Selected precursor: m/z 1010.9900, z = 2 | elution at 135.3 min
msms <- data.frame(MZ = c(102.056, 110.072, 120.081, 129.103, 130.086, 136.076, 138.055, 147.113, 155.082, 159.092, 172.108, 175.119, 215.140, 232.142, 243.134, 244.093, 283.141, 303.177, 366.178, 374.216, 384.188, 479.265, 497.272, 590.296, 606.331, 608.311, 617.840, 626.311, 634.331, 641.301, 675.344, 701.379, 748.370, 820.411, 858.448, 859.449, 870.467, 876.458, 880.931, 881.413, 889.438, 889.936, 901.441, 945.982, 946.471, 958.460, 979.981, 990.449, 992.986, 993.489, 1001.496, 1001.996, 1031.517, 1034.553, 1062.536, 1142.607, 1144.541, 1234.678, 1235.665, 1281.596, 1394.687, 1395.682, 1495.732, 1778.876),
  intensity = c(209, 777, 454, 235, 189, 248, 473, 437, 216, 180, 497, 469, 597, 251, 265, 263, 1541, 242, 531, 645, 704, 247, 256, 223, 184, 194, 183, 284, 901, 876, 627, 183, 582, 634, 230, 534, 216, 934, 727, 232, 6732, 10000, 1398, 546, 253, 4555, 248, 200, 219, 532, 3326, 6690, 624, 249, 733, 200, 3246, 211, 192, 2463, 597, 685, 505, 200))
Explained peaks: 175.119 (y1 +R) | 232.142 (y2 +G) | 303.177 (y3 +A) | 374.216 (y4 +A) | 675.344 (y7 +ATE) | 901.441 (y9 +PE) | 958.460 (y10 +G) | 1144.541 (y11 +W) | 1281.596 (y12 +H) | 641.301 (y12^2) | 1394.687 (y13 +L) | 1495.732 (y14 +T) | 748.370 (y14^2) | 889.438 (y17^2 +PGQ) | 945.982 (y18^2 +L) | 243.134 (b2 +EL) | 626.311 (b6) | 876.458 (b8 +LH) | 1062.536 (b9 +W) | 880.931 (y17-17^2) | 608.311 (b6-18) | 858.448 (b8-18) | 102.056 (a1) | 215.140 (a2) | 1001.496 (precursor-18^2) | 1001.996 (precursor-17^2) | 155.082 (internal PG) | 283.141 (internal PGQ) | 384.188 (internal PGQT) | 497.272 (internal PGQTL) | 634.331 (internal PGQTLH) | 110.072 (imm(H)) | 159.092 (imm(W)) | 859.449 (b8-18 isotope) | 889.936 (y17^2 isotope) | 1395.682 (y13 isotope)
Sequence: ELPGQTLHWGPEATEAAGR via the M+1 peak
Estimated confidence: 0.90
Alternative assignments: none
Theoretical neutral mass: 2018.9810 Da
Intensity explained: 86%
Cleavages seen: 13 of 18
From protein: Protein scribble homolog (SCRIB, Q14160)
Location: 1241-1259
Precursor neutral mass: 2019.965 Da (M+1 peak)

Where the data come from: This one is from Homo sapiens. Peptide fragmentation: HCD.